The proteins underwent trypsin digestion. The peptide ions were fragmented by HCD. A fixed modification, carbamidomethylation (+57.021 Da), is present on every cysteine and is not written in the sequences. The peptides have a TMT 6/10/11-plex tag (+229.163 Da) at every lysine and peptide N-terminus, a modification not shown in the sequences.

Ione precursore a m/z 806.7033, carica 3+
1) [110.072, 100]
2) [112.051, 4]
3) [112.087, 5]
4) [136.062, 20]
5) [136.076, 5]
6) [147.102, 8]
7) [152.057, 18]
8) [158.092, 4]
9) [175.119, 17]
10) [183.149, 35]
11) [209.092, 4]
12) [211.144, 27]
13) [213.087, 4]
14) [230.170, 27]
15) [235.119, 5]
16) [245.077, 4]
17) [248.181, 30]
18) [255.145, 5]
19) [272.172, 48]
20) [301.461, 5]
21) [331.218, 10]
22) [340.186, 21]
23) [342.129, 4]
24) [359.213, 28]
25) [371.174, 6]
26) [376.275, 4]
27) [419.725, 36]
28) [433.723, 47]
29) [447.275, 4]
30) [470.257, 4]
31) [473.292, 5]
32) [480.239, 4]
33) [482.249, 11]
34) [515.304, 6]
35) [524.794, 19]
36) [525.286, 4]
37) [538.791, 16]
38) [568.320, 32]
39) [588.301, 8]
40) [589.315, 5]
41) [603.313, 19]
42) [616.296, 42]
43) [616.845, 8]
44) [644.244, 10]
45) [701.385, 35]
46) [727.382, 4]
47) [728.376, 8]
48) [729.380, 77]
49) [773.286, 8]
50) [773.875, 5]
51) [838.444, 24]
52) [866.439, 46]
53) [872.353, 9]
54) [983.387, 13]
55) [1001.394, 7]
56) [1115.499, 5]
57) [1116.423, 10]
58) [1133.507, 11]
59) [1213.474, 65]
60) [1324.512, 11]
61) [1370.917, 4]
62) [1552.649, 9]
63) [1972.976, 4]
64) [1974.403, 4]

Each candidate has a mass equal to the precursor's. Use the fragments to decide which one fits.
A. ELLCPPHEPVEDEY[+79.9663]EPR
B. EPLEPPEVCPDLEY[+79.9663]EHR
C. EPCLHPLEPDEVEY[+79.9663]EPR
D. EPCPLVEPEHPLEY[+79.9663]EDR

Option C. Matches (b and y ions) = 10 for A, 2 for B, 18 for C and 4 for D.

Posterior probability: 99%
Marked peaks: 175.119 (y(1)+); 272.172 (y(2)+); 644.244 (y(4)+); 773.286 (y(5)+); 872.353 (y(6)+); 1001.394 (y(7)+); 1116.423 (y(8)+); 1213.474 (y(9)+); 1552.649 (y(12)+); 359.213 (b(1)+); 616.296 (b(3)+); 729.380 (b(4)+); 866.439 (b(5)+); 433.723 (b(5)++); 482.249 (b(6)++); 538.791 (b(7)++); 603.313 (b(8)++); 773.875 (b(11)++); 158.092 (y(1)-NH3+); 255.145 (y(2)-NH3+); 983.387 (y(7)-H2O+); 1324.512 (y(10)-H2O+); 331.218 (a(1)+); 588.301 (a(3)+); 701.385 (a(4)+); 838.444 (a(5)+); 183.149 (PL-CO internal); 211.144 (PL internal); 213.087 (PD internal); 235.119 (HP internal); 245.077 (DE internal); 340.186 (PLE internal); 342.129 (EPD internal); 371.174 (PCL internal); 110.072 (immonium H); 112.087 (immonium R-NH3); 136.076 (immonium Y); 230.170 (intact tag)